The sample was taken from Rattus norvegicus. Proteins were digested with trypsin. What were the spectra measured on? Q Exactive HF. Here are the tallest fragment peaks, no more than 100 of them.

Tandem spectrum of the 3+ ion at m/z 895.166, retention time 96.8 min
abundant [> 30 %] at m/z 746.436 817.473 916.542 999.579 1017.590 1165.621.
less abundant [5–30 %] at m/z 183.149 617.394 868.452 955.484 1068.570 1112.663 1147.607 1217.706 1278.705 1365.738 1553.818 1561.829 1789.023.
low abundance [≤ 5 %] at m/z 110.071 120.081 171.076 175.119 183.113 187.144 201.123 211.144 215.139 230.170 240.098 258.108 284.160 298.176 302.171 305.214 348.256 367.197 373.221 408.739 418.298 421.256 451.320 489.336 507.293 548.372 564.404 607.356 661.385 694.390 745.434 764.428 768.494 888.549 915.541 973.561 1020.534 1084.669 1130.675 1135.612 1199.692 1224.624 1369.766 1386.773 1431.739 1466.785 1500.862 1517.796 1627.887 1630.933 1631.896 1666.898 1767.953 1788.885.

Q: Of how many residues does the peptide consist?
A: It has 23 residues.

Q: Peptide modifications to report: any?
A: The answer is yes: a TMTpro tag on the N-terminus.

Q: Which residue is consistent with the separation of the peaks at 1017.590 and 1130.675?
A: Gap: 113.085 | Match: leucine or isoleucine (L/I) | Residue mass: 113.084

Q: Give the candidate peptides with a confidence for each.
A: (tmtpro)-LAQEAVTLSTSLPLSSSSSVFVR
Reliability: firm

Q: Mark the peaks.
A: 175.12 -> y1+ | 421.26 -> y3+ | 607.36 -> y5+ | 694.39 -> y6+ | 868.45 -> y8+ | 955.48 -> y9+ | 1068.57 -> y10+ | 1165.62 -> y11+ | 1278.71 -> y12+ | 1365.74 -> y13+ | 1466.79 -> y14+ | 1553.82 -> y15+ | 1666.90 -> y16+ | 1767.95 -> y17+ | 418.30 -> b1+ | 489.34 -> b2+ | 617.39 -> b3+ | 746.44 -> b4+ | 817.47 -> b5+ | 916.54 -> b6+ | 1017.59 -> b7+ | 1130.68 -> b8+ | 1217.71 -> b9+ | 1147.61 -> y11-H2O+ | 999.58 -> b7-H2O+ | 1112.66 -> b8-H2O+ | 1199.69 -> b9-H2O+ | 1500.86 -> b12-H2O+ | 888.55 -> a6+ | 183.11 -> internal VT-H2O | 183.15 -> internal LP-CO | 187.14 -> internal TL-CO | 201.12 -> internal VT | 211.14 -> internal LP | 215.14 -> internal TL | 240.10 -> internal QE-H2O | 258.11 -> internal QE | 284.16 -> internal TLS-H2O | 298.18 -> internal SLP | 302.17 -> internal TLS | 120.08 -> imm. F | 305.21 -> whole tag